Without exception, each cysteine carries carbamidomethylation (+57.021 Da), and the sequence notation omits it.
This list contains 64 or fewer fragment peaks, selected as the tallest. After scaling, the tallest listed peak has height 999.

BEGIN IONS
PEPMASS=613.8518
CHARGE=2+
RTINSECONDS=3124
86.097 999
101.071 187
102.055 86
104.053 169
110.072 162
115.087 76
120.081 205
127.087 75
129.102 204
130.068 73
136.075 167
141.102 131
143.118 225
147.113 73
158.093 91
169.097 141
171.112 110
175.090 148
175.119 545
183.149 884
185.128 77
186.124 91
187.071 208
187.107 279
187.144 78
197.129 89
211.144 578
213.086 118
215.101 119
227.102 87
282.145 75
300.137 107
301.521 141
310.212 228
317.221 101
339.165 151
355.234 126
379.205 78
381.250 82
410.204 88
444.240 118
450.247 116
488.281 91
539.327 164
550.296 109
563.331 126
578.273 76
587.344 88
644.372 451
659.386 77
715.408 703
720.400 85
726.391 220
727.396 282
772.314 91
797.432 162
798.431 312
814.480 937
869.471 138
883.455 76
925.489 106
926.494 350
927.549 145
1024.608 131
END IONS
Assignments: {"175.119": "y1 +R", "488.281": "y4 +LAE", "587.344": "y5 +V", "644.372": "y6 +G", "715.408": "y7 +A", "814.480": "y8 +V", "927.549": "y9 +I", "1024.608": "y10 +P", "300.137": "b3 +MAP", "158.093": "y1-NH3", "539.327": "y11-H2O++", "175.090": "a2", "310.212": "PIV internal", "381.250": "APIV internal", "86.097": "imm. L/I", "102.055": "imm. E", "104.053": "imm. M"}
Rank 1: MAPIVAGVLAER - high
Mods: none
Theoretical neutral mass: 1225.6853 Da
Explained intensity: 40%
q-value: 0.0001
Protein's organism: Streptomyces peucetius
Residues whose order the peaks leave open: M1-A2, L9-E11

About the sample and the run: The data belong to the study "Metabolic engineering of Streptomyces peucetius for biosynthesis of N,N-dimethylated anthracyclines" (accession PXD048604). Sample organism: Streptomyces peucetius subsp. caesius. Digestion was done with trypsin. Recorded with HCD fragmentation (instrument: Q Exactive HF).